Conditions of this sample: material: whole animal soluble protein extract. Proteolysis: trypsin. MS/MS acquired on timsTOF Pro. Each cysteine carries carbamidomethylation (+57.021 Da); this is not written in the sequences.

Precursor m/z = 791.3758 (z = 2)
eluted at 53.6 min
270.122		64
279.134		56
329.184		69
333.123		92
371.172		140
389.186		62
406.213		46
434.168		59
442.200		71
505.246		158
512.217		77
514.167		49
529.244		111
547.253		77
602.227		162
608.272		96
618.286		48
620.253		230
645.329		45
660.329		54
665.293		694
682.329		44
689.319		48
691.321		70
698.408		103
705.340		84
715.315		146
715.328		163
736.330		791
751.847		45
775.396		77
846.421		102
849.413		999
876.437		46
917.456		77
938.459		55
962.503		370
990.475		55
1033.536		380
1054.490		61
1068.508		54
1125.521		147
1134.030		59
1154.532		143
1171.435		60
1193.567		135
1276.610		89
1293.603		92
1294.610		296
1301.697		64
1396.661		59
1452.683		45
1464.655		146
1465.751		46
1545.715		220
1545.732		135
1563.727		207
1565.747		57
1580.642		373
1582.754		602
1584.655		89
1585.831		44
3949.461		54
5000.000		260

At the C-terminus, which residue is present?
Lysine, written K.

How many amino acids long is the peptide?
14 residues in total.

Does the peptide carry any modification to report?
No, none to report.

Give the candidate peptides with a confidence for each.
WTTCAILAGSDQMK (0.99)

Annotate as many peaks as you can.
- b2-H2O, 270.122
- int LAGS, 329.184
- int TCA, 333.123
- b3-H2O, 371.172
- b3, 389.186
- y3, 406.213
- int TTCA, 434.168
- y5, 608.272
- b5, 620.253
- y6, 665.293
- b6-H2O, 715.328
- y7, 736.330
- b7, 846.421
- y8, 849.413
- b8, 917.456
- y9, 962.503
- y10, 1033.536
- y11, 1193.567
- y12-H2O, 1276.610
- y12, 1294.610

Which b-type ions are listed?
b3, b5, b7 and b8.

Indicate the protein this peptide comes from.
Eukaryotic translation initiation factor 3 subunit D (EDS130_LOCUS30472, A0A815DMH7, Adineta ricciae), residues 442 to 455; the same sequence is also encoded elsewhere (other genes: 7).

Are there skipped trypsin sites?
No missed cleavages.